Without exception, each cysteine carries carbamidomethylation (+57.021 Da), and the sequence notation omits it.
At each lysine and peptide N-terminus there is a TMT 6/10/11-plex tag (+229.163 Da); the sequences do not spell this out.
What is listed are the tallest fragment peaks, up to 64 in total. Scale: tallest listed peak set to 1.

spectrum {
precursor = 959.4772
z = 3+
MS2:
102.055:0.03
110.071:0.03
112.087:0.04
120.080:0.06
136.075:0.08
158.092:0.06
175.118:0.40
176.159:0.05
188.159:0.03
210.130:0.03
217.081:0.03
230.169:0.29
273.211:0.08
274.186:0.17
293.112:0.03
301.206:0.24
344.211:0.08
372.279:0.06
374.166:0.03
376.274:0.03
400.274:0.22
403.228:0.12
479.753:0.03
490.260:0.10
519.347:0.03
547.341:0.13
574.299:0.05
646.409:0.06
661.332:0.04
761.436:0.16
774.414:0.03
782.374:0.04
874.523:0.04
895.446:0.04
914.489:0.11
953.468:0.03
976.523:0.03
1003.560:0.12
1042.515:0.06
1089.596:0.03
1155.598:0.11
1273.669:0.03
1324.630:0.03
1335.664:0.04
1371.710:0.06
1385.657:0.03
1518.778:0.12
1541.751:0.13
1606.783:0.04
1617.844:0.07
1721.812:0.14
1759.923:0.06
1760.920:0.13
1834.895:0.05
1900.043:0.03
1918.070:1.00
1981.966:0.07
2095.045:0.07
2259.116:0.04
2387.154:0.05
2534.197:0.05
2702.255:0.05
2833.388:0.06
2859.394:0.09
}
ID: NTESLTTIMDRDDIFIYEVSER
Match confidence: high
Modified residues: only the fixed ones | Monoisotopic mass: 2875.4112 Da | Error: -0.5 ppm | Share of listed intensity explained: 37% | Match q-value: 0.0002 | Source protein: ubiquitinyl hydrolase 1 (NEMVEDRAFT_v1g241051, A7RVV5) | Residues: 538-559 | Species: Nematostella vectensis | Order not shown by the fragments: T2-E3, T6-I8, M9-D10, Y17-E18, V19-E21
Assignments:
102.055,immonium E
112.087,immonium R-NH3
120.080,immonium F
136.075,immonium Y
158.092,y1-NH3
175.118,y1
230.169,intact tag
344.211,b1
374.166,y3-NH3
490.260,y4
574.299,b3
661.332,b4
774.414,b5
895.446,y7
953.468,precursor-H2O^3
1042.515,y8
1089.596,b8
1155.598,y9
1335.664,b10
1385.657,y11
1541.751,y12
1606.783,b12
1721.812,b13
1834.895,b14
1981.966,b15
2095.045,b16
2387.154,b18

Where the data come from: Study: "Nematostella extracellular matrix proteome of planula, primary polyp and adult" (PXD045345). Sample species: Nematostella vectensis. Experimental condition: material: decellularized mesoglea (extracellular matrix). Proteolysis: trypsin. Acquisition was done on Q Exactive.